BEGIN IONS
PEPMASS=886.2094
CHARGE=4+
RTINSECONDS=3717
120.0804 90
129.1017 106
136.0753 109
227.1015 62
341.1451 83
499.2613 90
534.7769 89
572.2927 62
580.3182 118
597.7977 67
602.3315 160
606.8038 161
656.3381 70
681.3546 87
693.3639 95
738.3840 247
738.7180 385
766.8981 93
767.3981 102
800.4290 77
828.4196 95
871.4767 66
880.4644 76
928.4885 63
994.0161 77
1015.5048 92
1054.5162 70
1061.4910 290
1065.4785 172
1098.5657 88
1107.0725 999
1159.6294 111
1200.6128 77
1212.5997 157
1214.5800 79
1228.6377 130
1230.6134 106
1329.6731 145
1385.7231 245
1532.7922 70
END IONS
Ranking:
* KVVGSMPTAGSAGSVPENLNLFPEPGSKSEEIGKK: strong, 90%
Calculated mass: 3540.8134 Da
Mass error: -1.4 ppm
Intensity explained: 80%
From protein: Stromal membrane-associated protein 2 (SMAP2, Q8WU79)
Stretches of unproven order: K1-M6, P7-T8, A9-G10, S11-A12, P16-E17, N18-L19, N20-L21, P23-E24, P25-K35
Peaks accounted for:
* 120.0804 = Imm-F
* 129.1017 = y1-H2O
* 227.1015 = internal-PE
* 341.1451 = internal-PEN
* 499.2613 = b11-H2O 2+
* 534.7769 = b12-H2O 2+
* 572.2927 = b13 2+
* 580.3182 = y11 2+
* 602.3315 = b6
* 606.8038 = b14-H2O 2+
* 656.3381 = b15-H2O 2+
* 681.3546 = internal-PENLNL
* 693.3639 = y13 2+
* 738.3840 = y20 3+
* 738.7180 = y20 3+ isotope
* 766.8981 = y14 2+
* 767.3981 = y14 2+ isotope
* 800.4290 = b8
* 880.4644 = y16 2+
* 928.4885 = b10
* 994.0161 = y18 2+
* 1098.5657 = y20-NH3 2+
* 1107.0725 = y20 2+
* 1159.6294 = y11
* 1212.5997 = b14-H2O
* 1228.6377 = y23 2+
* 1230.6134 = b14
* 1329.6731 = b15
* 1385.7231 = y13
* 1532.7922 = y14

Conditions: The sample under study is from Homo sapiens. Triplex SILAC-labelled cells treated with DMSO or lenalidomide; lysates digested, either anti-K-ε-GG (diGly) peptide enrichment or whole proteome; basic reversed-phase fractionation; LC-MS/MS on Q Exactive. Sample details: extract: whole proteome; method: triplex SILAC (light/medium/heavy), basic reversed-phase fractionation, Q Exactive; silac mix: light lenalidomide 1 uM, medium lenalidomide 10 uM, heavy DMSO; fraction: 12. Protease: trypsin. MS2 fragmentation method: HCD.